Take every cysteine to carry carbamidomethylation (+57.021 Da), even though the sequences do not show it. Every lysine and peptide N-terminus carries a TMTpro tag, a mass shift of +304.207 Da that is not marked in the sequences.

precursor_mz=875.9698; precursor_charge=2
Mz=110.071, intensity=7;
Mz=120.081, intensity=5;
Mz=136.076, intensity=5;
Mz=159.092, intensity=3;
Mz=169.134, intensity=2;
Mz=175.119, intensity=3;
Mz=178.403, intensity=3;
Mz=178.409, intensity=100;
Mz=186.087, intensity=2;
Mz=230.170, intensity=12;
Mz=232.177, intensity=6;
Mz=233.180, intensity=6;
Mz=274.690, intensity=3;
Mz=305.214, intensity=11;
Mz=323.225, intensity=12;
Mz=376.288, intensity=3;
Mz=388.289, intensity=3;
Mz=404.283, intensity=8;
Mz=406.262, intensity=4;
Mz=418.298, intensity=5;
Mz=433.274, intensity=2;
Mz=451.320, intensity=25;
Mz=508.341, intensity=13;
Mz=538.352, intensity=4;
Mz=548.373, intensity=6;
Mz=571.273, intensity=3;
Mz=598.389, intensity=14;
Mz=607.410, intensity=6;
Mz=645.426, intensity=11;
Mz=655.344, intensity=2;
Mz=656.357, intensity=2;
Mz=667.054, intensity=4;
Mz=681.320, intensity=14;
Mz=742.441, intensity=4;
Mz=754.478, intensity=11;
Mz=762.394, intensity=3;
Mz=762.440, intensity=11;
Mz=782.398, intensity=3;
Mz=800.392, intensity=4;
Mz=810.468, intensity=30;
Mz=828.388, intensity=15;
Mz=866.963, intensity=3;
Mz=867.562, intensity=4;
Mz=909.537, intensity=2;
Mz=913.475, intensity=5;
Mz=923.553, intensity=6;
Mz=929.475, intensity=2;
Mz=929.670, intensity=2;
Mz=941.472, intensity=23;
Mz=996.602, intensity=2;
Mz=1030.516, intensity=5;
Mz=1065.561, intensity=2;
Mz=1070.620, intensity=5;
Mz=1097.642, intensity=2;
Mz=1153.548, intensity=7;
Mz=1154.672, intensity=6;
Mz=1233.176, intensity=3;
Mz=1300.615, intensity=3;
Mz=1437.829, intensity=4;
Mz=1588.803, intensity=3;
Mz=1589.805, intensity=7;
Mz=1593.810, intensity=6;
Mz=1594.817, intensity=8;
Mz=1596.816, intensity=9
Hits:
1. TCDFLPDFK, 99%
Modifications: only the fixed ones
Chemical formula: C68[13C]14H125N13[15N]4O22S
Precursor mass error: -0.4 ppm
Intensity explained: 34%
Cleavages seen: 6 of 8
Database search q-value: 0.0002
From protein: Serpin B8 (SERPINB8, P50452)
Location: 97-105
Order not shown by the fragments: C2-D3, P6-D7
What each peak is:
mz,ion
120.081,immonium F
305.214,intact tag
406.262,b(1)
451.320,y(1)
598.389,y(2)
681.320,b(3)
800.392,a(4)
810.468,y(4)
828.388,b(4)
866.963,prec-H2O++
913.475,a(5)
923.553,y(5)
941.472,b(5)
1070.620,y(6)
1153.548,b(7)
1300.615,b(8)

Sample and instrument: The sample analysed here came from Homo sapiens. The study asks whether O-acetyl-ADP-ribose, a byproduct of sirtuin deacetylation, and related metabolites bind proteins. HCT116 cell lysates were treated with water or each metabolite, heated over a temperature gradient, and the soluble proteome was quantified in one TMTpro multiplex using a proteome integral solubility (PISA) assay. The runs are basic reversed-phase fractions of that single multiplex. Experimental condition: strain: HCT116; material: cell lysate; extract: soluble fraction after 48-58 °C heat gradient; multiplexed treatments: water control, O-acetyl-ADP-ribose, ADP-ribose, nicotinamide, NAD, AMP (1 mM each). Proteolytic enzyme: trypsin. Instrument used: Orbitrap Fusion Lumos. Fragmentation used: HCD.